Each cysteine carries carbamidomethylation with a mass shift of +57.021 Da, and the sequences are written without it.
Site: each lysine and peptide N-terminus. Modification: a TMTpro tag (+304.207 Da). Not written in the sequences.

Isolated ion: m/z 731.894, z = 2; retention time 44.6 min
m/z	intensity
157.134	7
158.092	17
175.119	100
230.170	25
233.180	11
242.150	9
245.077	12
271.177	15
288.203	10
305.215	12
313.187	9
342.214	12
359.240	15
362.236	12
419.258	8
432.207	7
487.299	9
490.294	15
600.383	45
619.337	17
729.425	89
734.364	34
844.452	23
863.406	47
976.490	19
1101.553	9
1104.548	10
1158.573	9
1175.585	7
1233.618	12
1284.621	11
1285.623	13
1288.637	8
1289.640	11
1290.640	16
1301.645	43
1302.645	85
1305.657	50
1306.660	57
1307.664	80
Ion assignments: 175.119 -> y1 | 288.203 -> y2 | 359.240 -> y3 | 487.299 -> y4 | 600.383 -> y5 | 729.425 -> y6 | 844.452 -> y7 | 1101.553 -> y10 | 362.236 -> b1 | 419.258 -> b2 | 490.294 -> b3 | 619.337 -> b4 | 734.364 -> b5 | 863.406 -> b6 | 976.490 -> b7 | 1104.548 -> b8 | 1175.585 -> b9 | 158.092 -> y1-NH3 | 271.177 -> y2-NH3 | 342.214 -> y3-NH3 | 242.150 -> int. LQ | 245.077 -> int. ED | 313.187 -> int. LQA | 305.215 -> whole tag
Top hit: GGAEDELQALR [99%]
Modifications: only the fixed ones
Formula: C55[13C]7H104N16[15N]2O22
Monoisotopic mass: 1461.7748 Da
Share of listed intensity explained: 55%
Bonds covered: 10 of 10
Residues the ladder does not order: none

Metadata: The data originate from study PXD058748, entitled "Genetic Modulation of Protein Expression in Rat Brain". The sample material stems from Rattus norvegicus. Conditions of this sample: material: whole brain. Protein cleavage by trypsin. Instrument = Orbitrap Fusion; fragmentation = HCD.